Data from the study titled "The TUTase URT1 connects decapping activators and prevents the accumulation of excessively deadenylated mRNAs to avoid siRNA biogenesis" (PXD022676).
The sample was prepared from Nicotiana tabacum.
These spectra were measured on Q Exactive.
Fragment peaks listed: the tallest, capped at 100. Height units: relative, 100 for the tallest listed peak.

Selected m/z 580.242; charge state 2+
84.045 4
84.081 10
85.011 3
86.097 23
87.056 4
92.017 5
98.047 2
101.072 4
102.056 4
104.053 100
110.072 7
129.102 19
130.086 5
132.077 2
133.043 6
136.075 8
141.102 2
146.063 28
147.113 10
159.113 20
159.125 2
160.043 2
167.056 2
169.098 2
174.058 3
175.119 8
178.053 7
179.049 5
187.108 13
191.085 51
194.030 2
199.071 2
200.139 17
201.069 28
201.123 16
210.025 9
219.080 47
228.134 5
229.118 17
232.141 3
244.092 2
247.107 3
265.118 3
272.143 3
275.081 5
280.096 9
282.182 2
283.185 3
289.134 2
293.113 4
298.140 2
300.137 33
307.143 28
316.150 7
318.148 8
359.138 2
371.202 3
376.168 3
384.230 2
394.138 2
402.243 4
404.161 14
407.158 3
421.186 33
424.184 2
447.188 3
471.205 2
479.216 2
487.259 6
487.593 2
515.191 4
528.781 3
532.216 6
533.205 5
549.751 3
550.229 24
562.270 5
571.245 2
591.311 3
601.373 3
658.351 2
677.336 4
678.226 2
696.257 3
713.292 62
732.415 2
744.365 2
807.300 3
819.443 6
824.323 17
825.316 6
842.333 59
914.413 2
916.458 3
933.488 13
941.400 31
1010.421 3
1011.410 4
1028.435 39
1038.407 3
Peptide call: MSVEYENC(cam)K
Reliability: near certain, 99%
Mods: carbamidomethylation on C8
Chemical formula: C47H74N12O18S2
Backbone bonds with an ion: 8 of 8
Neutral mass: 1158.469 Da
Identified fragments: 147.113: y1; 307.143: y2; 421.186: y3; 550.229: y4; 713.292: y5; 842.333: y6; 941.400: y7; 471.205: y7++; 1028.435: y8; 219.080: b2; 318.148: b3; 447.188: b4; 129.102: y1-H2O; 130.086: y1-NH3; 289.134: y2-H2O; 404.161: y3-NH3; 532.216: y4-H2O; 533.205: y4-NH3; 824.323: y6-H2O; 1010.421: y8-H2O; 1011.410: y8-NH3; 201.069: b2-H2O; 300.137: b3-H2O; 191.085: a2; 159.113: int(SV-CO); 169.098: int(SV-H2O); 187.108: int(SV); 201.123: int(VE-CO); 229.118: int(VE); 244.092: int(EN); 265.118: int(EY-CO); 275.081: int(NC(cam)); 293.113: int(EY); 298.140: int(SVE-H2O); 316.150: int(SVE); 407.158: int(YEN); 479.216: int(SVEY); 84.045: imm E-H2O; 84.081: imm K-NH3; 87.056: imm N; 102.056: imm E; 104.053: imm M; 133.043: imm C(cam); 136.075: imm Y; 825.316: y6-H2O iso1